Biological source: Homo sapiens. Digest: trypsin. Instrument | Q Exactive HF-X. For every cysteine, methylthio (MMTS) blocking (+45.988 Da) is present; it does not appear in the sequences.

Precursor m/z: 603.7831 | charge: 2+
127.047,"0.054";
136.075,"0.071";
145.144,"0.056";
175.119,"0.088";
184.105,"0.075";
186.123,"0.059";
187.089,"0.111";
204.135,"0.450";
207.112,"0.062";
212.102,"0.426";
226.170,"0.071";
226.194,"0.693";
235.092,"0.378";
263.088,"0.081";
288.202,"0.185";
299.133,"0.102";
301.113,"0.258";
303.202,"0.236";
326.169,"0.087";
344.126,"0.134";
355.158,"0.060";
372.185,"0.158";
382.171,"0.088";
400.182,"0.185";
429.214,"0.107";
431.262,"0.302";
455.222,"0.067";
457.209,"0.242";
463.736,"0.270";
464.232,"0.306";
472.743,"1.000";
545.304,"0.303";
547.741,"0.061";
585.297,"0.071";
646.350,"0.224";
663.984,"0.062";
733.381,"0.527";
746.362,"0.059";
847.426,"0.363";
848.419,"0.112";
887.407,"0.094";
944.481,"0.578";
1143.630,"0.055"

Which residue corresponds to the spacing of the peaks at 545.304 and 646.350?
That is a gap of 101.046, so it matches threonine (T) (residue mass 101.048).

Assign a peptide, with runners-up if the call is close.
{"LCPNSTGAEIR": "99%"}

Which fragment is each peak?
175.119 → y1
288.202 → y2
545.304 → y5
646.350 → y6
733.381 → y7
847.426 → y8
944.481 → y9
472.743 → y9++
263.088 → b2
463.736 → y9-H2O++
464.232 → y9-NH3++
235.092 → a2
212.102 → int. PN
299.133 → int. PNS
400.182 → int. PNST